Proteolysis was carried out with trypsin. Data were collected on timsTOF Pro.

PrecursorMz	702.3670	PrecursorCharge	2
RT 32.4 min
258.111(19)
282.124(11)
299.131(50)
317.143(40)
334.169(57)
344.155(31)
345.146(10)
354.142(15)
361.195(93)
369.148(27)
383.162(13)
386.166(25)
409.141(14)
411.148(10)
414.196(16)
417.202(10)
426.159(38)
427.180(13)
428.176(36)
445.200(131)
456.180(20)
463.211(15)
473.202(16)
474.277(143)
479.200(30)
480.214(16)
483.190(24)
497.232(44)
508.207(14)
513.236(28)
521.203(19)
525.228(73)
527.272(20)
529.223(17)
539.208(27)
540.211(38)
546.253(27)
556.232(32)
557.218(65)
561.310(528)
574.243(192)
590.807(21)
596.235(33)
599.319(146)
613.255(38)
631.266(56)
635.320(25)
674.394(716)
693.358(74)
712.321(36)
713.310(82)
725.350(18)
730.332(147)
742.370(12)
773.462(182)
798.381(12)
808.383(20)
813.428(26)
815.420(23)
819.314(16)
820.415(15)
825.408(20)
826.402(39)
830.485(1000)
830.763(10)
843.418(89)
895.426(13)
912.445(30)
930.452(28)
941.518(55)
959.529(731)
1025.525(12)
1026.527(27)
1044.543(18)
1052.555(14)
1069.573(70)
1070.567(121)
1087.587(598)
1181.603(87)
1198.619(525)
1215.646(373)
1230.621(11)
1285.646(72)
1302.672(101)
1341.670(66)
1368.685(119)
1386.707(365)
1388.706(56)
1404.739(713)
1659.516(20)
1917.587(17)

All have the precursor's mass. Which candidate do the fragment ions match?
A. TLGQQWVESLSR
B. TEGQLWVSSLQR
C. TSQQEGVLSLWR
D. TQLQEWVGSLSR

C, TSQQEGVLSLWR.

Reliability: 99%
Assigned peaks:
mz,ion
830.485,y7
959.529,y8
674.394,y5
1087.587,y9
561.310,y4
1198.619,y10-NH3
1215.646,y10
574.243,b5
773.462,y6
730.332,b7
599.319,y10-H2O^2
474.277,y3
445.200,b4
1070.567,y9-NH3
1302.672,y11
361.195,y2
843.418,b8
713.310,b7-NH3
693.358,parent-H2O^2
1285.646,y11-NH3
1069.573,y9-H2O
557.218,b5-NH3
631.266,b6
941.518,y8-H2O
299.131,b3-H2O
317.143,b3
826.402,b8-NH3
613.255,b6-H2O
428.176,b4-NH3
712.321,b7-H2O
556.232,b5-H2O
344.155,internal-SQQ
912.445,b9-H2O
930.452,b9
386.166,internal-QQE
815.420,a8
825.408,b8-H2O
414.196,internal-QEGV
1025.525,b10-H2O